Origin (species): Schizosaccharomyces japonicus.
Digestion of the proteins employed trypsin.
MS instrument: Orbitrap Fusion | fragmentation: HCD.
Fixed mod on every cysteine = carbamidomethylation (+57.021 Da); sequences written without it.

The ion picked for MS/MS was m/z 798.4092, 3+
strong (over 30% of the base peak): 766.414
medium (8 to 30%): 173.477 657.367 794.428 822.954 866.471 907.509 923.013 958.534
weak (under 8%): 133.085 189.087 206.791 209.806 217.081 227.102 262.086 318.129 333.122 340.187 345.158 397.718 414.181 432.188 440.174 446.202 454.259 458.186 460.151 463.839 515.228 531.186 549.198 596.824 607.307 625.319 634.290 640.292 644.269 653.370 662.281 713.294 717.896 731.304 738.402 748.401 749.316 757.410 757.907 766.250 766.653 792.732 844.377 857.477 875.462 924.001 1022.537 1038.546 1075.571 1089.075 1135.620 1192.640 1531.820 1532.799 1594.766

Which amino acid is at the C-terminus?
Residue: arginine (R).

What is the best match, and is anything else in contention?
SETCALSIPELGLDLHPGTLGGR
Confidence: confident, 99%

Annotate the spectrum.
766.414 [y15^2+] | 657.367 [y7] | 866.471 [y17^2+] | 822.954 [y16^2+] | 923.013 [y18^2+] | 958.534 [y19^2+] | 907.509 [y9] | 794.428 [y8] | 1192.640 [y12] | 625.319 [int. PELGLD] | 731.304 [b7-H2O] | 1022.537 [y10] | 1038.546 [y20^2+] | 644.269 [b6-H2O] | 653.370 [y13^2+] | 531.186 [b5-H2O] | 596.824 [y12^2+] | 549.198 [b5] | 333.122 [int. TCA] | 1089.075 [y21^2+] | 662.281 [b6] | 217.081 [b2] | 345.158 [int. CAL] | 318.129 [b3] | 757.907 [y15-NH3^2+] | 460.151 [b4-H2O] | 340.187 [int. IPE] | 792.732 [parent-NH3^3+] | 1135.620 [y11] | 262.086 [int. TC] | 844.377 [b8-H2O] | 634.290 [a6] | 227.102 [int. PE] | 454.259 [y9^2+] | 749.316 [b7] | 189.087 [a2] | 757.410 [y15-H2O^2+] | 397.718 [y8^2+] | 1531.820 [y15] | 432.188 [int. CALS]

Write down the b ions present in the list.
b2, b3, b5, b6 and b7.